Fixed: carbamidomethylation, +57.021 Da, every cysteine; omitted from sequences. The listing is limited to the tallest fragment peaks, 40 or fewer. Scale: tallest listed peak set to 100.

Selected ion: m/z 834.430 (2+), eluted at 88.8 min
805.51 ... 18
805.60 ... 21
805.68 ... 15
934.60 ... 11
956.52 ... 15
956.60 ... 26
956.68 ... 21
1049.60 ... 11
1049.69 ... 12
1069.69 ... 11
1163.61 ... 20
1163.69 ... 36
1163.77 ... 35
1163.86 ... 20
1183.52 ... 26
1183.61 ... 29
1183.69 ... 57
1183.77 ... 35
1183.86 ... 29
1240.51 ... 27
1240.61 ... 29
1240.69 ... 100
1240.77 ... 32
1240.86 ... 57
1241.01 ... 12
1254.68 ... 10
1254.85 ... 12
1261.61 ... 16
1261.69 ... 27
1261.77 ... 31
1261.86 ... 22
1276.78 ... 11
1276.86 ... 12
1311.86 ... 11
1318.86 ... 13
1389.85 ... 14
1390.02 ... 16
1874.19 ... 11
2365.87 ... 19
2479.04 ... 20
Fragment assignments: y7 (805.60) | y8 +E (934.60) | y9 +D (1049.69) | y10 +N (1163.69) | y11 +L (1276.86) | y12 +L (1390.02) | b11 (1261.77)
Peptide: DYLLNDEPTTVIFK
Estimated probability: 90%
Elemental formula: C77H118N16O25; Calculated monoisotopic mass: 1666.8454 Da; Share of listed intensity explained: 15%; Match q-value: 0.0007; Protein: L-threonylcarbamoyladenylate synthase (TS59_0175, A0AAE2EHF0); Residues: 76-89

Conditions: Species in the dataset: Mycoplasmoides genitalium G37 and Mycoplasma mycoides subsp. capri str. GM12. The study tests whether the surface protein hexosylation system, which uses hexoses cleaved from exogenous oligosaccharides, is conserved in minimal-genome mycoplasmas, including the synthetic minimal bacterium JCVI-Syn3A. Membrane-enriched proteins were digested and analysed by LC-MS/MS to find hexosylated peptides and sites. Sample details: strain: JCVI-Syn3A; material: membrane-enriched cell fraction; genotype: synthetic minimal genome; medium: SP4 medium with 3 mg/mL maltose; time: stationary phase; extract: trypsin/Lys-C digest, C18 cleanup. Digestion of the proteins employed trypsin. Acquired on LTQ Orbitrap Velos Pro. Expect fragment mass errors of up to 0.5 m/z.